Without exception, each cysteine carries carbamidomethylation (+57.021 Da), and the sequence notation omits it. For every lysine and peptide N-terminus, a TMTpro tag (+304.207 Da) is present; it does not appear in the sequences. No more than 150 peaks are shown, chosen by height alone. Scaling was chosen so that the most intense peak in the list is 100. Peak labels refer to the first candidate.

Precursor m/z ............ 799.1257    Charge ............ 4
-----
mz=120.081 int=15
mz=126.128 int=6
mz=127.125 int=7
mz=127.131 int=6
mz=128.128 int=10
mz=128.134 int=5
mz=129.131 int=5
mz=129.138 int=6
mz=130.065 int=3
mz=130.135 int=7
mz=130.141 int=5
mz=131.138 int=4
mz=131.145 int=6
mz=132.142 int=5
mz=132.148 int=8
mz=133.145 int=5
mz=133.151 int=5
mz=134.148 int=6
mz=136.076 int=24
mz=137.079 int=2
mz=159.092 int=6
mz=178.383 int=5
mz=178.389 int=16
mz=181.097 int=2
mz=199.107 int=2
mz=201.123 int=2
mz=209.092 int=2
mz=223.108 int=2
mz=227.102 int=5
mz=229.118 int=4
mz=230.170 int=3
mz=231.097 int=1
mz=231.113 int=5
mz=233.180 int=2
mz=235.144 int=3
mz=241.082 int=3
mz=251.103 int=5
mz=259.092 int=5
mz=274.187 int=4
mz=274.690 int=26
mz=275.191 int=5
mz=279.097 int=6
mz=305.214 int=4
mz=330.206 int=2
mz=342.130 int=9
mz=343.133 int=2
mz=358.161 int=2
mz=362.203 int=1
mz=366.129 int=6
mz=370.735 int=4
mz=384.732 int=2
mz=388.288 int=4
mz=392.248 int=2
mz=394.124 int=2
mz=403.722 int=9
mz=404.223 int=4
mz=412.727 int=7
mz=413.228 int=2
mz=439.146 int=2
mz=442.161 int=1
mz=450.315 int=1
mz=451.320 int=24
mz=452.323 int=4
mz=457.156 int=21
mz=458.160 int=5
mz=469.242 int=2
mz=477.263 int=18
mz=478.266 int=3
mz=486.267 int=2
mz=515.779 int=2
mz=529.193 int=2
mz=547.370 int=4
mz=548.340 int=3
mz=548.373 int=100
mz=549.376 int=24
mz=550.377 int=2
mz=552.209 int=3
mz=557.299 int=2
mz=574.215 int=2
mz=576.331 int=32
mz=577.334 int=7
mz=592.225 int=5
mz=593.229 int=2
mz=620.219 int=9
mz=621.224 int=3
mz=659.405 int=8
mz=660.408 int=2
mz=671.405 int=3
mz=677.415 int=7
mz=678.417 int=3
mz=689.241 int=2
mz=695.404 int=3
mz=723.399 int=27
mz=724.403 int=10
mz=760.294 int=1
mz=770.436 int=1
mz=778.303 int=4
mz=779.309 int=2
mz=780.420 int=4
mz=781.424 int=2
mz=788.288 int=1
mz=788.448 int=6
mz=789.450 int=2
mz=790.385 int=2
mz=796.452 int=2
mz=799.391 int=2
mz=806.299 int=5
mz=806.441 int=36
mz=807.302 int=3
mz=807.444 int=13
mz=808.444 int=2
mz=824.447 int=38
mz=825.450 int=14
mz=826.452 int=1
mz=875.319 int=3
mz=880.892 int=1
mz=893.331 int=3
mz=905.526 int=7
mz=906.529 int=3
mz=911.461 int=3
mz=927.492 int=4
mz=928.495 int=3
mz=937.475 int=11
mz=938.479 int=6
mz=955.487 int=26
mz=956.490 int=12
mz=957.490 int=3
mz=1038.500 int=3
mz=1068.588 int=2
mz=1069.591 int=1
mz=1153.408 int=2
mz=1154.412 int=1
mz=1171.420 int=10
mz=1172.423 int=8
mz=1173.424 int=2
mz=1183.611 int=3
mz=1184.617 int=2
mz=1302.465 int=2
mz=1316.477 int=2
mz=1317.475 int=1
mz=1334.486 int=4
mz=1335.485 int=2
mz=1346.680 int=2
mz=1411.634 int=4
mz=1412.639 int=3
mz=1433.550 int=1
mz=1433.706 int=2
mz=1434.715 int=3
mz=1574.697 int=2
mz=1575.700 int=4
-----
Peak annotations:
451.320,y1
548.373,y2
274.690,y2++
677.415,y3
905.526,y5
1068.588,y6
1183.611,y7
1346.680,y8
1433.706,y9
477.263,b2
576.331,b3
723.399,b4
824.447,b5
955.487,b6
1411.634,b10
1574.697,b11
659.405,y3-H2O
330.206,y3-H2O++
788.448,y4-H2O
937.475,b6-H2O
548.340,a3
695.404,a4
796.452,a5
927.492,a6
199.107,int PE-CO
201.123,int VE-CO
209.092,int PE-H2O
223.108,int SY-CO
227.102,int PE
229.118,int VE
231.097,int EE-CO
241.082,int EE-H2O
251.103,int SY
259.092,int EE
279.097,int DY
342.130,int PED
358.161,int VEE
366.129,int SYD
394.124,int DDY
442.161,int YDY
457.156,int PEDD
529.193,int SYDY
552.209,int DYWS
620.219,int PEDDY
806.299,int PEDDYW
120.081,imm F
136.076,imm Y
159.092,imm W
305.214,whole tag
126.128,reporter
127.125,reporter
127.131,reporter
128.128,reporter
128.134,reporter
129.131,reporter
129.138,reporter
130.135,reporter
130.141,reporter
131.138,reporter
131.145,reporter
132.142,reporter
132.148,reporter
133.145,reporter
133.151,reporter
134.148,reporter
137.079,imm Y M+1
275.191,y2++ M+1
343.133,int PED M+1
452.323,y1 M+1
458.160,int PEDD M+1
478.266,b2 M+1
549.376,y2 M+1
550.377,y2 M+2
577.334,b3 M+1
621.224,int PEDDY M+1
660.408,y3-H2O M+1
678.417,y3 M+1
724.403,b4 M+1
789.450,y4-H2O M+1
807.302,int PEDDYW M+1
825.450,b5 M+1
826.452,b5 M+2
906.529,y5 M+1
928.495,a6 M+1
938.479,b6-H2O M+1
956.490,b6 M+1
957.490,b6 M+2
1069.591,y6 M+1
1184.617,y7 M+1
1412.639,b10 M+1
1434.715,y9 M+1
1575.700,b11 M+1
Candidate sequences:
1. GDVFTMPEDDYWSYDYVEEPK | confident
Formula: C134[13C]14H207N25[15N]4O47S; Precursor error: -1.1 ppm; Matched intensity: 76%; Bonds covered: 15 of 20; Source protein: Vitronectin (Vtn, P29788); Position in protein: 65-85; Order not shown by the fragments: G1-D2, P7-D10, V17-E18

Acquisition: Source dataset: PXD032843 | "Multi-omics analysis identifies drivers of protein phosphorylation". The sample analysed here came from Mus musculus. The sample: strain: Collaborative Cross strains (mixed in multiplex); material: kidney; treatment: fasted 6 hours; extract: Fe-NTA phosphopeptide enrichment; multiplexed samples: male and female mice of 58 Collaborative Cross strains plus pooled reference. The digestion used trypsin. MS/MS fragmentation: HCD.